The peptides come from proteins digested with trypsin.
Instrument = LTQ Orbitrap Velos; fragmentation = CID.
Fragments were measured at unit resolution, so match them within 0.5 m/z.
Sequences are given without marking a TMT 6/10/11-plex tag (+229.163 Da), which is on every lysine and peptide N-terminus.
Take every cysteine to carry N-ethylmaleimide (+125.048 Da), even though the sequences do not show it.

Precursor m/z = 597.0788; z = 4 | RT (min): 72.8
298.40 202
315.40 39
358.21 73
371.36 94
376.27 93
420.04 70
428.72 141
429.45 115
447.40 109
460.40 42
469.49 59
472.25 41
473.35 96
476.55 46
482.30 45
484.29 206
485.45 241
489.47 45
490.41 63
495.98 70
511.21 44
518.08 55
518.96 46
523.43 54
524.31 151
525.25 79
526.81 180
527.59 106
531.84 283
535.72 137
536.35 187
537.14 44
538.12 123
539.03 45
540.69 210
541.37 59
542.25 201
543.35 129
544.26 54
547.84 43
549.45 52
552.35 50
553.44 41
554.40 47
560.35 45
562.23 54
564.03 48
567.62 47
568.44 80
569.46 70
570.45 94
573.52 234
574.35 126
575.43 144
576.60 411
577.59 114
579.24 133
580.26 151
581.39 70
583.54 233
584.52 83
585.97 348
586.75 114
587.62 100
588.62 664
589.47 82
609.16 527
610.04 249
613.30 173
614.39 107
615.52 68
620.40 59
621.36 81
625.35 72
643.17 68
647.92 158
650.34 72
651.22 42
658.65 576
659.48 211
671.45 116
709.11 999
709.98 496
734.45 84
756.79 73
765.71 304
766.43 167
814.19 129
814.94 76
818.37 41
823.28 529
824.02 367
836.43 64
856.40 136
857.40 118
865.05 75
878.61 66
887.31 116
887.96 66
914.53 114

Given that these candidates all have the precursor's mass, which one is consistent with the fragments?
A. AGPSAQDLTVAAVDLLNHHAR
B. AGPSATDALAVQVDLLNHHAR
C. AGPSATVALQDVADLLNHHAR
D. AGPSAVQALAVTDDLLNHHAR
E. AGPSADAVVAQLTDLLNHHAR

AGPSAQDLTVAAVDLLNHHAR, candidate A.

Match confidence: probable, 95%
Fragment ions:
| m/z | ion |
|---|---|
| 709.11 | y13²⁺ |
| 658.65 | y12²⁺ |
| 823.28 | y15²⁺ |
| 609.16 | y11²⁺ |
| 576.60 | b10-H2O²⁺ |
| 765.71 | y14²⁺ |
| 573.52 | y10²⁺ |
| 542.25 | b4 |
| 613.30 | b5 |
| 524.31 | b4-H2O |
| 856.40 | b7 |
| 887.31 | y16²⁺ |
| 358.21 | b2 |